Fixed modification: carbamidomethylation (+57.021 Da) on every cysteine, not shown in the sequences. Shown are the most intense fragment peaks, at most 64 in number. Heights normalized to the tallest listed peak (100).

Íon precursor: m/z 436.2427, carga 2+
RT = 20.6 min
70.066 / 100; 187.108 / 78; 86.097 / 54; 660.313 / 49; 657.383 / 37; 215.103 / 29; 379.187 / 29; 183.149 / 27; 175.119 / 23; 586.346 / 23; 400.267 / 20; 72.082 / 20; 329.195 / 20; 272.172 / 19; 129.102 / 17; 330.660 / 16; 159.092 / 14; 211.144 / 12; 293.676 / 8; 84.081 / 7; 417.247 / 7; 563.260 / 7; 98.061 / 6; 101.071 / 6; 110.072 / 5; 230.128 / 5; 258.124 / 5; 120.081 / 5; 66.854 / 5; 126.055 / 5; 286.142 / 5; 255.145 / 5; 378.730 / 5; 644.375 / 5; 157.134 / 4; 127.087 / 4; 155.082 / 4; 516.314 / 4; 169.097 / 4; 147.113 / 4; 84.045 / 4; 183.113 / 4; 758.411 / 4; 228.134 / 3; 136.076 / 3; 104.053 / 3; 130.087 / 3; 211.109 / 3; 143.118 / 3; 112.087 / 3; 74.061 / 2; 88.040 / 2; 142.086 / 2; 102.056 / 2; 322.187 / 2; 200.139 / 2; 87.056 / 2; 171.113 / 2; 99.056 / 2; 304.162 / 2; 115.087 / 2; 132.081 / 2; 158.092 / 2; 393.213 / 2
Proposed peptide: DVAWKPR (very high)
PTMs: none
Elemental formula: C40H62N12O10
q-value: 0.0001
Observed mass: 870.471 Da
Matched peaks:
70.066 → P immonium
72.082 → V immonium
84.081 → K-NH3 immonium
88.040 → a1
112.087 → R-NH3 immonium
143.118 → int. VA-CO
158.092 → y1-NH3
159.092 → W immonium
171.113 → int. VA
175.119 → y1
187.108 → a2
215.103 → b2
230.128 → int. AW-CO
255.145 → y2-NH3
258.124 → int. AW
272.172 → y2
286.142 → b3
293.676 → y4(2+)
329.195 → y5(2+)
378.730 → y6(2+)
400.267 → y3
586.346 → y4
657.383 → y5

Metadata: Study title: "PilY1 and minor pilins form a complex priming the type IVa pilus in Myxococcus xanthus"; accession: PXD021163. The sample was prepared from Myxococcus xanthus DK 1622. The sample: strain: DK1622 derivative. Digestion enzyme: trypsin. Instrument of acquisition: Q Exactive.